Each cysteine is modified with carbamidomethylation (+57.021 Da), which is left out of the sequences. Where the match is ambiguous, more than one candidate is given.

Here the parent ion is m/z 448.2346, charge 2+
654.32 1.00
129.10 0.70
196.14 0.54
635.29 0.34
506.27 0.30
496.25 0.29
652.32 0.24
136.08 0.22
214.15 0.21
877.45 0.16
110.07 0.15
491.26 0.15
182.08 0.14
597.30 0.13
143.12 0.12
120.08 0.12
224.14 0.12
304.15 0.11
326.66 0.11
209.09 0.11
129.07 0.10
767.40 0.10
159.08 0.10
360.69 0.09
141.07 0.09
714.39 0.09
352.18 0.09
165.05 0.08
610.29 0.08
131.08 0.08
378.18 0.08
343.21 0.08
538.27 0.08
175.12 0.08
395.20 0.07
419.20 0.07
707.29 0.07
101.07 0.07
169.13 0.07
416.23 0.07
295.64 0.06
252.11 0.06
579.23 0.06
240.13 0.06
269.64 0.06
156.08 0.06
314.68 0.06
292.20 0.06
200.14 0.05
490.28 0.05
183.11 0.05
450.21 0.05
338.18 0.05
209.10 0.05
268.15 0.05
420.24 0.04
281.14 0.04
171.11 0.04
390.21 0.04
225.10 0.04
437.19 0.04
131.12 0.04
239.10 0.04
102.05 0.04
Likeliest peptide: QLGTTRGY
How sure: confident
PTMs: none; Chemical formula: C38H62N12O13; Theoretical neutral mass: 894.4559 Da; Precursor mass error: -1.4 ppm; Share of listed intensity explained: 32%; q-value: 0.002; Protein: Mitochondrial carrier (mtch-1, H2KYJ5); Taxon: Caenorhabditis elegans; Precursor neutral mass: 894.455 Da; Cleavage: one end was not made by the enzyme
Peak labels: 182.08 -> y1, 239.10 -> y2, 395.20 -> y3, 496.25 -> y4, 597.30 -> y5, 654.32 -> y6, 767.40 -> y7, 714.39 -> b7, 378.18 -> y3-NH3, 224.14 -> b2-H2O, 101.07 -> a1, 214.15 -> a2, 416.23 -> int. GTTR, 136.08 -> Imm-Y

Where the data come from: Source organism: Caenorhabditis elegans. The sample: strain: syp-4::ha(ie29); gfp::cosa-1(meIs8); genotype: HA-tagged SYP-4, GFP-tagged COSA-1; material: meiotic nuclei from germline; time: young adult (48 hours after L1); medium: peptone-enriched nematode growth medium with E. coli OP50; treatment: bait: anti-HA antibody (SYP-4::HA); extract: anti-HA immunoprecipitation, in-gel digestion. The protease here was chymotrypsin.